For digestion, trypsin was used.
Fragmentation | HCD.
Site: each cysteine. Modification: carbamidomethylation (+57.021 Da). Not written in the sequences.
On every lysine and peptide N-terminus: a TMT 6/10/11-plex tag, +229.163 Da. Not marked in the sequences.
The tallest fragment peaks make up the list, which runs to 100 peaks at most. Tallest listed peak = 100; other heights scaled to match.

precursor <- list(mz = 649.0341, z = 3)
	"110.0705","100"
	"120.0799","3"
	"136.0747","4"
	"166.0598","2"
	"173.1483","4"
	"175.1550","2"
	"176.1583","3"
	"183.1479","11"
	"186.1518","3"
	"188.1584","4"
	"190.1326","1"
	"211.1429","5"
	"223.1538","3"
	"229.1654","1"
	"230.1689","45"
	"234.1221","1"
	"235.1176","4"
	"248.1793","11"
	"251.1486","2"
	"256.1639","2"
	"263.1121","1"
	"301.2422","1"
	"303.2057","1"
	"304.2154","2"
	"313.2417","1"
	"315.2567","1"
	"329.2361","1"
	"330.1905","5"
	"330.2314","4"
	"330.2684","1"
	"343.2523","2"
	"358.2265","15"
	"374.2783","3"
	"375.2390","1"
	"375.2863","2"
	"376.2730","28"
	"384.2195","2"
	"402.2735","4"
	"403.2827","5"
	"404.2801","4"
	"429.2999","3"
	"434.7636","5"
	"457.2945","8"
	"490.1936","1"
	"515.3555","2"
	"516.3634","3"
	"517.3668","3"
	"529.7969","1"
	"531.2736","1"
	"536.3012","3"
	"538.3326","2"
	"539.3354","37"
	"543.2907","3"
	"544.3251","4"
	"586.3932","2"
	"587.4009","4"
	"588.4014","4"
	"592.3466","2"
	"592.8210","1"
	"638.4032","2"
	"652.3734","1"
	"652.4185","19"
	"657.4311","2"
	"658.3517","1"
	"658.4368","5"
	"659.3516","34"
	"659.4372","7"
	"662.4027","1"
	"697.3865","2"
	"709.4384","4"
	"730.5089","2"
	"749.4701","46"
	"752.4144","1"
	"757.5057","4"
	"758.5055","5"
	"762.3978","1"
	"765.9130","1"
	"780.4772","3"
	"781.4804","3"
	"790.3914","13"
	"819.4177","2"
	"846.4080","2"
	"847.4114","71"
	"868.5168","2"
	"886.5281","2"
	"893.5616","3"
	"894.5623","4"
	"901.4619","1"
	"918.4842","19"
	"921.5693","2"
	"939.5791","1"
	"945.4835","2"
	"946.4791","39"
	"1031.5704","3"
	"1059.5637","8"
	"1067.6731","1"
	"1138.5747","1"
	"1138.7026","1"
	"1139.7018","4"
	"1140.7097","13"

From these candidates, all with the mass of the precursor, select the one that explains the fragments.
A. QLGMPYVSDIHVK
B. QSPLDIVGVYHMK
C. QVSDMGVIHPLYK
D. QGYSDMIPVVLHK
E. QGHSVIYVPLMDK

Choose C, QVSDMGVIHPLYK. The b and y ion matches total 2 for A, 2 for B, 14 for C, 2 for D and 2 for E.

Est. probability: 0.99
Ions assigned:
110.07  imm(H)
847.41  b6
749.47  y4
230.17  cleaved tag
946.48  b7
539.34  y2
659.35  b4
376.27  y1
918.48  a7
652.42  y3
358.23  b1
790.39  b5
183.15  int(PL-28)
1059.56  b8
457.29  b2
211.14  int(PL)
136.07  imm(Y)
235.12  int(HP)
544.33  b3
330.23  a1
429.30  a2
223.15  int(IH-28)
1031.57  a8
251.15  int(IH)
819.42  a6
886.53  y5
375.24  y4^2
762.40  a5